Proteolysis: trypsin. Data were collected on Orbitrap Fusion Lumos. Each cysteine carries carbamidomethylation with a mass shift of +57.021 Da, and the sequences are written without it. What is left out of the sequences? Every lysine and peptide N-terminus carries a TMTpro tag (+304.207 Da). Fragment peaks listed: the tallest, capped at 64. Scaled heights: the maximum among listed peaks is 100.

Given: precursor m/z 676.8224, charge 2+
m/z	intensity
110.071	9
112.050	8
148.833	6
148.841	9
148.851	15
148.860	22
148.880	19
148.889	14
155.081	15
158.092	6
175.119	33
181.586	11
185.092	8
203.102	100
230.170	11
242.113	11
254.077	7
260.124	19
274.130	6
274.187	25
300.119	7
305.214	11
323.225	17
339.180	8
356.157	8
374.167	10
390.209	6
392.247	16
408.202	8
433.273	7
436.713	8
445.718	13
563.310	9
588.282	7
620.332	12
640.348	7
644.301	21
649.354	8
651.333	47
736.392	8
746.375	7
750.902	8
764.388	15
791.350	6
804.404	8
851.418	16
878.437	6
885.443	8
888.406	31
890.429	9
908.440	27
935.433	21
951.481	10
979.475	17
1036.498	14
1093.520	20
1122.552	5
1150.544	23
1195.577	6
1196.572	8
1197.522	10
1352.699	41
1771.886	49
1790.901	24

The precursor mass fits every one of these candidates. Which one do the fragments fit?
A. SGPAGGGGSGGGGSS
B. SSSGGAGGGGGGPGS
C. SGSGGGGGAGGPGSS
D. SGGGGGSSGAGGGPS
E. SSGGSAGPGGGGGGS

Final answer: D, SGGGGGSSGAGGGPS. Count of matched b and y ions: 1 for A, 6 for B, 2 for C, 13 for D and 1 for E.

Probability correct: 99%
Fragment ions: {"185.092": "y2-H2O", "203.102": "y2", "242.113": "y3-H2O", "260.124": "y3", "305.214": "cleaved tag", "356.157": "y5-H2O", "374.167": "y5", "392.247": "b1", "563.310": "b4", "620.332": "b5", "736.392": "a7", "746.375": "b7-H2O", "764.388": "b7", "851.418": "b8", "890.429": "b9-H2O", "908.440": "b9", "951.481": "a10", "979.475": "b10", "1036.498": "b11", "1093.520": "b12", "1122.552": "a13", "1150.544": "b13"}